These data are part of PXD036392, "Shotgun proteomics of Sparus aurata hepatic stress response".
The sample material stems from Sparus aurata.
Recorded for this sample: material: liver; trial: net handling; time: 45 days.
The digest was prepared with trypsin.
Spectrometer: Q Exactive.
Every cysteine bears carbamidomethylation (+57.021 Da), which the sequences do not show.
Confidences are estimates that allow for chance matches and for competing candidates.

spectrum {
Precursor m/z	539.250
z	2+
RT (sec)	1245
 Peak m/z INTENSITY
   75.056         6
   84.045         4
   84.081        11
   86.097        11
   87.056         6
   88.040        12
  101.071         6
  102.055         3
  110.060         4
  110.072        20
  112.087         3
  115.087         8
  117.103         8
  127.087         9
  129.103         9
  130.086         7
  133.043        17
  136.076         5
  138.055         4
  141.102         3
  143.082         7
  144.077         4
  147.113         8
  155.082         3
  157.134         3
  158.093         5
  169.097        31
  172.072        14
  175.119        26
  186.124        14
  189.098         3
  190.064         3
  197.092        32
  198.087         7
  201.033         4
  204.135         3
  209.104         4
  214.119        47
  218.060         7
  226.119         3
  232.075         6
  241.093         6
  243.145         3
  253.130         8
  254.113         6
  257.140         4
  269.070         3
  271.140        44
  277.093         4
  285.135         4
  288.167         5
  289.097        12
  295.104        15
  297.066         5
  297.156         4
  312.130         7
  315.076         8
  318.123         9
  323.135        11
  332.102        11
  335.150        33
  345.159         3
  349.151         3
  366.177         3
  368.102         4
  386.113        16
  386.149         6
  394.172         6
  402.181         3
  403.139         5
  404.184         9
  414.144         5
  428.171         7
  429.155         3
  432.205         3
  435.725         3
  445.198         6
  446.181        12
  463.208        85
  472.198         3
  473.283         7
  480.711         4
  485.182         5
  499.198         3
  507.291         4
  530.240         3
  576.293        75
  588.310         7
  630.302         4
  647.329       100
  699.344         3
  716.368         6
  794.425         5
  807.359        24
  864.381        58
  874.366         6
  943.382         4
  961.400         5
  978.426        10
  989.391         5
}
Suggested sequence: VNGCAIQCR
Estimated confidence: 99%
Mods: only the fixed ones
Elemental formula: C41H72N16O14S2
Calculated monoisotopic mass: 1076.4855 Da
Explained intensity: 67%
Bonds covered: 8 of 8
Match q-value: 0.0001
Protein's organism: Sparus aurata
Precursor neutral mass: 1076.485 Da
Order not fixed by the main ion series: none
Ion assignments:
* 84.045 = imm. Q-NH3
* 86.097 = imm. L/I
* 87.056 = imm. N
* 101.071 = imm. Q
* 112.087 = imm. R-NH3
* 133.043 = imm. C(cam)
* 144.077 = int. NG-CO
* 158.093 = y1-NH3
* 172.072 = int. NG
* 175.119 = y1
* 186.124 = a2
* 190.064 = int. GC-CO
* 197.092 = b2-NH3
* 214.119 = b2
* 218.060 = int. GC
* 232.075 = int. CA
* 243.145 = a3
* 253.130 = b3-H2O
* 254.113 = b3-NH3
* 271.140 = b3
* 289.097 = int. QC
* 318.123 = y2-NH3
* 332.102 = int. NGC
* 335.150 = y2
* 345.159 = int. CAI
* 402.181 = int. IQC
* 403.139 = int. NGCA
* 404.184 = y6++
* 414.144 = b4-NH3
* 445.198 = y3-H2O
* 446.181 = y3-NH3
* 463.208 = y3
* 485.182 = b5-NH3
* 530.240 = precursor-H2O++
* 576.293 = y4
* 630.302 = y5-NH3
* 647.329 = y5
* 807.359 = y6
* 864.381 = y7
* 961.400 = y8-NH3
* 978.426 = y8